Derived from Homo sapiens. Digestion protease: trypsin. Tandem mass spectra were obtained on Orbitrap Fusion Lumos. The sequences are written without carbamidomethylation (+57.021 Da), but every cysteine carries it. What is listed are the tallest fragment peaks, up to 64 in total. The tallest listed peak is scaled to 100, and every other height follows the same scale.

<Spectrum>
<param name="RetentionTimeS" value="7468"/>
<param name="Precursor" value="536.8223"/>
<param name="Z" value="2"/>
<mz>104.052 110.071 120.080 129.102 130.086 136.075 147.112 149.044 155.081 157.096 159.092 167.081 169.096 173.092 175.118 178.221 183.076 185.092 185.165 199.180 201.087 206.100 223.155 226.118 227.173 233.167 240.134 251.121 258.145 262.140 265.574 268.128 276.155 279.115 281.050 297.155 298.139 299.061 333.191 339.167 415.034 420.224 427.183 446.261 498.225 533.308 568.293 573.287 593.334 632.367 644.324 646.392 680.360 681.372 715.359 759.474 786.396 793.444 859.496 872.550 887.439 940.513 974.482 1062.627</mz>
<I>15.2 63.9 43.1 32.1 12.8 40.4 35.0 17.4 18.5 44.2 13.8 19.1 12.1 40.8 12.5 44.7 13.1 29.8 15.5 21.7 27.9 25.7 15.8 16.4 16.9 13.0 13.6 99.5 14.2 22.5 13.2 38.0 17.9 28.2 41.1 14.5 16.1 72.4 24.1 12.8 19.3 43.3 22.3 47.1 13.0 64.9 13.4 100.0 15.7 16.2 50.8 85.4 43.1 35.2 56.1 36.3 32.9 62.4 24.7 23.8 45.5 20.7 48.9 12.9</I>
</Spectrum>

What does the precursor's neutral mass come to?
The expression (m/z − 1.00728) × 2 evaluates to 1071.630 Da.

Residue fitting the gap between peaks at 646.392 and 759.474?
The residue mass of leucine or isoleucine (L/I) is 113.084, which matches the gap of 113.082.

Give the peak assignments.
646.392 y_5
533.308 y_4
420.224 y_3
173.092 a_2
759.474 y_6
147.112 y_1
129.102 y_1-H2O
201.087 b_2
333.191 y_2
872.550 y_7
159.092 W immonium
183.076 b_2-H2O
130.086 y_1-NH3

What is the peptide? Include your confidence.
* EALLLLSWK, almost certain
Probable co-eluting peptide: MFLSFPTTK/2 at m/z 536.28, with b_2 279.115, y_4 446.261, y_6 680.360, y_7 793.444, y_8 940.513